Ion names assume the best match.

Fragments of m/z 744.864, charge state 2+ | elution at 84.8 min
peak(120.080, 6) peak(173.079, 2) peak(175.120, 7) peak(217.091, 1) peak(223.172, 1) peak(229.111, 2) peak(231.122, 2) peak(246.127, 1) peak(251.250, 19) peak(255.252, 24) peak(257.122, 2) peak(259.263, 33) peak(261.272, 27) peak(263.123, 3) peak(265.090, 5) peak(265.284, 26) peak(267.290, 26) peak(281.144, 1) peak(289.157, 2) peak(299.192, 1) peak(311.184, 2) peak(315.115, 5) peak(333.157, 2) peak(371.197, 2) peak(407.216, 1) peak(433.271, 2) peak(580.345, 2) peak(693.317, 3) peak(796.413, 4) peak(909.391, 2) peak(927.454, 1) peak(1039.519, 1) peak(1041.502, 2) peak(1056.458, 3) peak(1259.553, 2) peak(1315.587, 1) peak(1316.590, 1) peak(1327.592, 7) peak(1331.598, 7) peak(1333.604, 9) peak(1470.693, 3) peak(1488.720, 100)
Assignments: 120.080 Imm-F | 175.120 y1 | 433.271 b1 | 580.345 b2 | 693.317 y5 | 796.413 b4 | 909.391 y7 | 927.454 b5 | 1041.502 b6 | 1056.458 y8 | 1488.720 parent
Ranking: {"[TMTpro]-QFSEMNC[Carbamidomethyl]LR": 0.90}
Formula: C56[13C]7H102N16[15N]2O19S2 | Matched intensity: 37% | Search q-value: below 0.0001 | Protein: Glutathione S-transferase theta-2 (LOC100766034, G3HY07) | Measured neutral mass: 1487.713 Da | Order not shown by the fragments: S3-E4, C7-L8

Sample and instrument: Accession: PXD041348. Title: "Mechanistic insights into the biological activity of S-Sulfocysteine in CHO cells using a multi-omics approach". The sample comes from Cricetulus griseus. Experimental condition: run type: fraction series; strain: CHO-K1 GS; material: cells; extract: tryptic peptides, high pH reversed-phase fraction; fraction: fraction 3. The proteins underwent trypsin digestion. Note that the instrument was timsTOF Pro.